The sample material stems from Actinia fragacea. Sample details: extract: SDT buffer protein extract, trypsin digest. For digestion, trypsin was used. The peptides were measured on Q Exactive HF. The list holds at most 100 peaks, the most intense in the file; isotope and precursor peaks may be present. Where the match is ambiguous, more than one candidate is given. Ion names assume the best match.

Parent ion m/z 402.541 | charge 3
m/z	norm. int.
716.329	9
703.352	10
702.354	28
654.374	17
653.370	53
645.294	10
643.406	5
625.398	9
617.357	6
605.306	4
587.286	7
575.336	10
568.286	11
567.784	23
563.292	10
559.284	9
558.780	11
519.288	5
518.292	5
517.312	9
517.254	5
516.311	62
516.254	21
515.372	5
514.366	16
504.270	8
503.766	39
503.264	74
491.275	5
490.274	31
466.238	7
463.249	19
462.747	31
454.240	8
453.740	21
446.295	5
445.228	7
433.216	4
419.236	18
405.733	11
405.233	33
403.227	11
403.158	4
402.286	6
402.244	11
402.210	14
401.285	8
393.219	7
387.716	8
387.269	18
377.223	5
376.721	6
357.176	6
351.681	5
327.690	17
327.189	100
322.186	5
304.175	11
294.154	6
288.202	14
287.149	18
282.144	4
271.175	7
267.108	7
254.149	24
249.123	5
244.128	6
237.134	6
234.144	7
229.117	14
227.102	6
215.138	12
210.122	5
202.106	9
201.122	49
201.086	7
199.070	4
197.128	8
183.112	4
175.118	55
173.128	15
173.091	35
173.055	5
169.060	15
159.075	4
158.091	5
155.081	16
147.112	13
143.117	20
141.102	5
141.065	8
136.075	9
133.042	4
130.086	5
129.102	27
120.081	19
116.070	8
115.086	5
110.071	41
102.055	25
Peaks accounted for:
mz,ion
175.118,y1 +R
322.186,y2 +F
419.236,y3 +P
210.122,y3(2+)
490.274,y4 +A
605.306,y5 +D
702.354,y6 +P
351.681,y6(2+)
503.264,y8(2+) +FR
567.784,y9(2+) +E
201.086,b2 +AE
716.329,b6
516.254,b9(2+) +APF
158.091,y1-NH3
304.175,y2-H2O
587.286,y5-H2O
558.780,y9-H2O(2+)
173.091,a2
433.216,int(EFR)
102.055,immonium E
120.081,immonium F
491.275,y4 13C
503.766,y8(2+) 13C
504.270,y8(2+) 13C2
559.284,y9-H2O(2+) 13C
568.286,y9(2+) 13C
703.352,y6 13C
Proposed peptide: AEFRPDAPFR, 99%
PTMs: none | Formula: C55H80N16O15 | Share of listed intensity explained: 33% | Bond coverage: 8 of 9 | Source protein: (S)-3-amino-2-methylpropionate transaminase (LOC116302375, A0A6P8IM98) | Neutral mass: 1204.601 Da